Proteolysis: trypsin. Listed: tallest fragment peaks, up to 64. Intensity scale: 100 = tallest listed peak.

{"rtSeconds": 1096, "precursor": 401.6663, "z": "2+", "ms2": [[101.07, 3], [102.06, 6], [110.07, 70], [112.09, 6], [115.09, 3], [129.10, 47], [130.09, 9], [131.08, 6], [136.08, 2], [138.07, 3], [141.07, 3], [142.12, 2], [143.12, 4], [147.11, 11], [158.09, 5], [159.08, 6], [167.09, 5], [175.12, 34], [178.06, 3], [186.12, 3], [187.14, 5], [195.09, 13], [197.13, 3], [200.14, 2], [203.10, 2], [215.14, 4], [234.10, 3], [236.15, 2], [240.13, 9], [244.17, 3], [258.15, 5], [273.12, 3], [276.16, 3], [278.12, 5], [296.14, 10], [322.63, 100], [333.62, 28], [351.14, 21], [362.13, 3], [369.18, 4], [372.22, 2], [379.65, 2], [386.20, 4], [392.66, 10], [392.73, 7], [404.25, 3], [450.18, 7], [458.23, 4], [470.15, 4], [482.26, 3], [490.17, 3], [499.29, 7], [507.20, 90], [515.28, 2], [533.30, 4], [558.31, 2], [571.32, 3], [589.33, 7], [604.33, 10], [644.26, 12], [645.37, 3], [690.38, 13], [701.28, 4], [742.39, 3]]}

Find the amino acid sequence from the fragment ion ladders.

The neutral mass of the precursor (m/z 401.6663, 2+) is 801.318 Da.

The y-ion series, read from the C-terminus, with a start of 19.018 (water plus a proton):
y1 175.12: +156.10 = R
y3 450.18: +275.06 = a mass that would fit C(+57.02) + D
y4 507.20: +57.02 = G
y5 644.26: +137.06 = H
y6 701.28: +57.02 = G
Step from the last y ion to MH+: 101.05 = T

b ladder as read from the N-terminus, with a proton (1.007) as the base:
b2 159.08: +158.07 = a mass that would fit A + S, or G + T
b3 296.14: +137.06 = H

What the steps support is TGHG(275.06 Da)R; they leave the rest open.

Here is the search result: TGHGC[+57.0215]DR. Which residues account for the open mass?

275.06 Da is C[+57.0215]D, whose residues add up to 275.058.
Peptide mass: 801.319 Da (calculated).

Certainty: 0.98
What each peak is:
m/z 110.07: imm. H
m/z 112.09: imm. R-NH3
m/z 131.08: a_2
m/z 141.07: b_2-H2O
m/z 158.09: y_1-NH3
m/z 159.08: b_2
m/z 167.09: int GH-CO
m/z 175.12: y_1
m/z 195.09: int GH
m/z 273.12: y_2-NH3
m/z 278.12: b_3-H2O
m/z 296.14: b_3
m/z 322.63: y_5++
m/z 351.14: y_6++
m/z 392.66: precursor-H2O++
m/z 450.18: y_3
m/z 470.15: int HGC[+57.0215]D
m/z 490.17: y_4-NH3
m/z 507.20: y_4
m/z 644.26: y_5
m/z 701.28: y_6